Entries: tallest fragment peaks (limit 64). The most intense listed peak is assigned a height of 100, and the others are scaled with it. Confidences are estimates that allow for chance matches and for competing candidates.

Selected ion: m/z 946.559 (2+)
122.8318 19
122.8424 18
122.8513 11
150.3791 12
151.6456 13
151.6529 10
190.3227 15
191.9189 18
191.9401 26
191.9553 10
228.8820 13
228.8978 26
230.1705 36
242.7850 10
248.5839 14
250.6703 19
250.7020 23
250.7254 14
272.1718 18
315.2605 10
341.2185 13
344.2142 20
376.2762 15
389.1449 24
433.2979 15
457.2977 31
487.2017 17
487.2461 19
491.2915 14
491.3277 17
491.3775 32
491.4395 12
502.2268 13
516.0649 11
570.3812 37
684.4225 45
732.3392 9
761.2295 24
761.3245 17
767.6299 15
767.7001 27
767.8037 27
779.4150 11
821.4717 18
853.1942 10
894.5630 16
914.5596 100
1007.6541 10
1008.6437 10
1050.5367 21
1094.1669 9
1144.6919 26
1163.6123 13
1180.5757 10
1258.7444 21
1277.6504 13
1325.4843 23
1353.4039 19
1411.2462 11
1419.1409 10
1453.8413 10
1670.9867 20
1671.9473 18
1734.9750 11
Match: [+229.1629]-NLINPIISM[+15.9949]FAGK[+229.1629] 0.99
Modified residues: a TMT 6/10/11-plex tag on the N-terminus, oxidation on M9 and a TMT 6/10/11-plex tag on K13; Formula: C81[13C]8H148N18[15N]2O22S; Theoretical neutral mass: 1891.1007 Da; Share of listed intensity explained: 33%; Backbone bonds with an ion: 8 of 12; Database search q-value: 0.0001; Species: Lacticaseibacillus rhamnosus; Neutral mass: 1891.103 Da
Peaks accounted for:
914.5596: parent-CH4SO++
684.4225: b4
570.3812: b3
230.1705: tag ion
457.2977: b2
1144.6919: y9-CH4SO
1258.7444: y10-CH4SO
344.2142: b1
821.4717: y6-CH4SO
894.5630: b6
376.2762: y1
433.2979: y2
1007.6541: b7

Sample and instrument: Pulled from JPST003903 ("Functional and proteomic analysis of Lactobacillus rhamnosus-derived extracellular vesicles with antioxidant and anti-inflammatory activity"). Species sampled: Lacticaseibacillus rhamnosus. Sample conditions: strain: BS-Pro-8 (KCTC 15876BP); material: bacterial vesicles (extracellular vesicles and cell-derived vesicles, pooled); method: TMT 6-plex, nano-LC C18, Orbitrap Exploris 480; tmt channels: extracellular vesicles and cell-derived vesicles. The enzyme used for digestion was trypsin. Precursor fragmentation: HCD.